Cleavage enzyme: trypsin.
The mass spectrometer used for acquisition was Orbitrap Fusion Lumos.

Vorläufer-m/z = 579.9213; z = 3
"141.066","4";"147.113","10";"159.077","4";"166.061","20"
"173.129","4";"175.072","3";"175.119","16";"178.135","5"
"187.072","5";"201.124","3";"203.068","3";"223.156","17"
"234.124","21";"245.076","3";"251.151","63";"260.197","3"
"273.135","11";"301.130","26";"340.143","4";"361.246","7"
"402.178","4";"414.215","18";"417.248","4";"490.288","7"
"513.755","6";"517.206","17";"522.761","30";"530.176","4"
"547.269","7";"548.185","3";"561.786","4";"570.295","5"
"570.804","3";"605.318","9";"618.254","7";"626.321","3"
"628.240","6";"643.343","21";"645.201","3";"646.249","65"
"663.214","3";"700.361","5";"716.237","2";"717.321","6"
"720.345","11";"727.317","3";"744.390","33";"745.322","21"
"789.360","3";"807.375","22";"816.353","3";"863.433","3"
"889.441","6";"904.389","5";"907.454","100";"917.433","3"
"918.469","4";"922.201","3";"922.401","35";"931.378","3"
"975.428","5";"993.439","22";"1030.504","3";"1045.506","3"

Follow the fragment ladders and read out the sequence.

Precursor (3+) at m/z 579.9213: neutral mass 1736.742 Da.

y ladder, read from the C-terminal end, beginning with water plus a proton (19.018):
y1 147.113: +128.095 = K
y2 260.197: +113.084 = L/I
y3 361.246: +101.049 = T
y4 490.288: +129.042 = E
y5 605.318: +115.030 = D
y6 720.345: +115.027 = D
y7 807.375: +87.030 = S
y8 922.401: +115.026 = D
y9 993.439: +71.038 = A
MH+ exceeds the last y ion by 744.31, corresponding to an open gap

b series (read from the N-terminus; start 1.007, a proton):
b2 301.130: +300.123 = maybe H + Y, or N + W; order not shown
b3 402.178: +101.048 = T
b4 517.206: +115.028 = D
b5 646.249: +129.043 = E
b6 745.322: +99.073 = V
b7 816.353: +71.031 = A
b8 931.378: +115.025 = D

From these steps alone: {300.123}TDEVADSDDETLK. Any L could be I.

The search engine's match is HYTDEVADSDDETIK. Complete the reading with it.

The gap of 300.123 is HY, calculated 300.122.
Peptide mass: 1736.738 Da (calculated).

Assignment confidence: 99%
Marked peaks: y1 = 147.11 | y2 = 260.20 | a2 = 273.14 | b2 = 301.13 | y3 = 361.25 | b3 = 402.18 | y4 = 490.29 | b4 = 517.21 | y5 = 605.32 | a5 = 618.25 | b5-18 = 628.24 | b5 = 646.25 | a6 = 717.32 | y6 = 720.35 | b6 = 745.32 | y7-18 = 789.36 | y7 = 807.38 | b7 = 816.35 | y8-18 = 904.39 | y8 = 922.40 | b8 = 931.38 | y9-18 = 975.43 | y9 = 993.44